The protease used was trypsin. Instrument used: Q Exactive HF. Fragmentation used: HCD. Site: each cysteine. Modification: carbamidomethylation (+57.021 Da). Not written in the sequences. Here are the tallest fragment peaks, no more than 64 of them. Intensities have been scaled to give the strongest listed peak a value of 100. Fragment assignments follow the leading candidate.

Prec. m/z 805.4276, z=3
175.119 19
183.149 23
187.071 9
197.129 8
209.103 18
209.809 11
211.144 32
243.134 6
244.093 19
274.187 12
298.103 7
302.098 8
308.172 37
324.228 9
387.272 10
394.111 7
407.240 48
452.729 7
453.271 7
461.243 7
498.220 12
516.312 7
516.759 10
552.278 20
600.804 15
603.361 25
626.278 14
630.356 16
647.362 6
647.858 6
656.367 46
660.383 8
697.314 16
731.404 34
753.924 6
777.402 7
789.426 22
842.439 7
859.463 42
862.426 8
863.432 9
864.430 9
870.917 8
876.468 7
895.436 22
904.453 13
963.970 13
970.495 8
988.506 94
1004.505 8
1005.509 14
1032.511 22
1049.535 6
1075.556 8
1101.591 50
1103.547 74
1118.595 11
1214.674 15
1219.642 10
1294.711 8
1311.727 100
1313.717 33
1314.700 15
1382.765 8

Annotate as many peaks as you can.
175.119 = y1 | 274.187 = y2 | 387.272 = y3 | 516.312 = y4 | 630.356 = y5 | 731.404 = y6 | 859.463 = y7 | 988.506 = y8 | 1101.591 = y9 | 1214.674 = y10 | 1311.727 = y11 | 656.367 = y11^2 | 1382.765 = y12 | 209.103 = b2 | 308.172 = b3 | 407.240 = b4 | 603.361 = b6 | 660.383 = b7 | 789.426 = b8 | 904.453 = b9 | 452.729 = b9^2 | 1032.511 = b10 | 516.759 = b10^2 | 1103.547 = b11 | 552.278 = b11^2 | 600.804 = b12^2 | 842.439 = b16^2 | 970.495 = y8-H2O | 1294.711 = y11-NH3 | 647.362 = y11-H2O^2 | 647.858 = y11-NH3^2 | 1005.509 = b19-H2O^2 | 1075.556 = a11 | 183.149 = int(PL-CO) | 187.071 = int(GE) | 197.129 = int(VP) | 211.144 = int(PL) | 243.134 = int(IE) | 244.093 = int(DQ) | 302.098 = int(GED) | 324.228 = int(PLI) | 453.271 = int(PLIE) | 498.220 = int(PVGED) | 626.278 = int(PVGEDQ)

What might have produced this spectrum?
AHVVPVGEDQAPLIEQTNEIVR (confidence 0.99)

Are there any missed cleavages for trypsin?
It has none.

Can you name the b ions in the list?
b2, b3, b4, b6, b7, b8, b9, b10, b11, b12 and b16.

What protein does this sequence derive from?
Tryptophan--tRNA ligase (trpS, Q0KEA6), residues 151 to 172.